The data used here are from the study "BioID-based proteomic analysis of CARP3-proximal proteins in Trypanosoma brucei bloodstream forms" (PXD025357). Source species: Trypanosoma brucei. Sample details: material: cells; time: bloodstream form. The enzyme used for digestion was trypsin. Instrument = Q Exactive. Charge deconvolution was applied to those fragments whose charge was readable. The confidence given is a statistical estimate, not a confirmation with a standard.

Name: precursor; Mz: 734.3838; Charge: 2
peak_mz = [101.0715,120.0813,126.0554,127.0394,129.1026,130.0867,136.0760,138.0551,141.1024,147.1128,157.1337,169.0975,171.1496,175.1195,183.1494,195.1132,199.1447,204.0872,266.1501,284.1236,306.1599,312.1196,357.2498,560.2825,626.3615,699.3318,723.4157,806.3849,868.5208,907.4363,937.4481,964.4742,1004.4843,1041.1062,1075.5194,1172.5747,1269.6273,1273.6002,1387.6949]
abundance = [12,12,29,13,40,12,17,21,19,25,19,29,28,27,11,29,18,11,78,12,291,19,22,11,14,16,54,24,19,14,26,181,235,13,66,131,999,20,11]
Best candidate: VVPPAPTGVSAADMR
Certainty: firm
Other possibilities: nothing close
Mods: none
Formula: C63H106N18O20S
Calculated monoisotopic mass: 1466.7551 Da
Mass error: -1.4 ppm
Species: Trypanosoma brucei
Measured neutral mass: 1466.753 Da
Order not shown by the fragments: G8-D13
Assigned peaks: y13 = 1269.6273; y2 = 306.1599; y10 = 1004.4843; y12 = 1172.5747; int PPA = 266.1501; y11 = 1075.5194; int PA = 169.0975; int PP = 195.1132; a2 = 171.1496; y1 = 175.1195; y8 = 806.3849; int PA-28 = 141.1024; b2 = 199.1447; y9 = 907.4363